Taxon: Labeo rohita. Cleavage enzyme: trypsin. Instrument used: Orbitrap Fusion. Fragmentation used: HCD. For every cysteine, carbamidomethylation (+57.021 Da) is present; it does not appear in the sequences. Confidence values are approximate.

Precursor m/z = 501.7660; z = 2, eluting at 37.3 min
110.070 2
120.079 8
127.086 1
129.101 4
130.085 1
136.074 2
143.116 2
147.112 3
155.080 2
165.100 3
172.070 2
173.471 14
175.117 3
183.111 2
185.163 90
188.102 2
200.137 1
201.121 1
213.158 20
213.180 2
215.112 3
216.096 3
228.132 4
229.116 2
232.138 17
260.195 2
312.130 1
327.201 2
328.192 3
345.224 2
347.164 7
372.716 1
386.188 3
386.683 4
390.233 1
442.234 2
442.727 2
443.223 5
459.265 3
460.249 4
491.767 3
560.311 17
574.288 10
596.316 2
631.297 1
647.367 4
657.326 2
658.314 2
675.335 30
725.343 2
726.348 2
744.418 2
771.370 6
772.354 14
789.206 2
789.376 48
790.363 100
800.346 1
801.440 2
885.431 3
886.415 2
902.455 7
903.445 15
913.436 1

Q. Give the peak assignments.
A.
m/z 175.117: y1 +R
m/z 232.138: y2 +G
m/z 345.224: y3 +I
m/z 459.265: y4 +N
m/z 560.311: y5 +T
m/z 675.335: y6 +D
m/z 790.363: y7 +D
m/z 903.445: y8 +I
m/z 213.158: b2 +VI
m/z 215.112: y2-17
m/z 328.192: y3-17
m/z 442.234: y4-17
m/z 657.326: y6-18
m/z 658.314: y6-17
m/z 772.354: y7-18
m/z 386.683: y7-18^2+
m/z 885.431: y8-18
m/z 886.415: y8-17
m/z 443.223: y8-18^2+
m/z 185.163: a2
m/z 188.102: int. TN-28
m/z 200.137: int. NI-28
m/z 201.121: int. ID-28
m/z 216.096: int. TN
m/z 228.132: int. NI
m/z 229.116: int. ID

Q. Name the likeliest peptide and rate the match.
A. VIDDTNIGR, probability 0.99

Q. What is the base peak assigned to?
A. The ion at m/z 790.363 is y7, corresponding to the last 7 residues (DDTNIGR), charge 1+.

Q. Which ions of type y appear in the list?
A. y1, y2, y3, y4, y5, y6, y7 and y8.

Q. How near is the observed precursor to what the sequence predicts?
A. That is an error of +3.3 ppm, since the calculated m/z is 501.7644.